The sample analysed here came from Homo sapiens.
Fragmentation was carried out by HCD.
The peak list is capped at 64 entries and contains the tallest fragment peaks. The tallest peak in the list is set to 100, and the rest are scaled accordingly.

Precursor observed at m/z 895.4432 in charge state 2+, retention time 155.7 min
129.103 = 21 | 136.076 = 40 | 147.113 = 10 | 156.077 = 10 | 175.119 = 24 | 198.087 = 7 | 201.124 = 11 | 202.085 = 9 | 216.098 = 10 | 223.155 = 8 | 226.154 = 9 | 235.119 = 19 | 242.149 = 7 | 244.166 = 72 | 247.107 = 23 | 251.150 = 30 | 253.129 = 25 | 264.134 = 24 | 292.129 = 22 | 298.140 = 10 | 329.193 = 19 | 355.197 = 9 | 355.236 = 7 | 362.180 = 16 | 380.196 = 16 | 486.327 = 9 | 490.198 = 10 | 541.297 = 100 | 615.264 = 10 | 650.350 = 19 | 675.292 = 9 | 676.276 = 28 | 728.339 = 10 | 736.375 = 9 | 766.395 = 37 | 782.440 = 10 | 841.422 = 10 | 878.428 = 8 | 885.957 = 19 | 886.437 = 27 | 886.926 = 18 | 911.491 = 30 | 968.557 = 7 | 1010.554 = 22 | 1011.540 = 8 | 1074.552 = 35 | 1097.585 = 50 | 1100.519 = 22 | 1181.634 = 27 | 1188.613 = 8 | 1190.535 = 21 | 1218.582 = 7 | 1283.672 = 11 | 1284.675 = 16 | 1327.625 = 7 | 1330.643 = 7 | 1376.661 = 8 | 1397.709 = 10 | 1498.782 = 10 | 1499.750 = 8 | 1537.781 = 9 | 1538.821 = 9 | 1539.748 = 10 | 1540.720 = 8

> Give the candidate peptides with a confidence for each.
QYTNWSVEQLPAEPK
Confidence: firm, 99%

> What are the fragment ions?
129.103,y1-H2O
136.076,immonium Y
147.113,y1
198.087,internal TN-H2O
216.098,internal TN
226.154,y2-H2O
242.149,internal QL
244.166,y2
264.134,a2
292.129,b2
298.140,internal PAE
355.197,y3-H2O
490.198,b4-NH3
541.297,y5
675.292,b5-H2O
676.276,b5-NH3
782.440,y7
886.437,prec-H2O^2
886.926,prec-NH3^2
911.491,y8
1010.554,y9
1097.585,y10
1283.672,y11
1284.675,y11 iso1
1397.709,y12

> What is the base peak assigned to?
For m/z 541.297, the assignment is y5: the last 5 residues (PAEPK), charge 1+.

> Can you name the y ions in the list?
y1, y2, y5, y7, y8, y9, y10, y11 and y12.

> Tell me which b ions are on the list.
b2.

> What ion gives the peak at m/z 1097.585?
m/z 1097.585, ion y10, the last 10 residues (SVEQLPAEPK), charge 1+.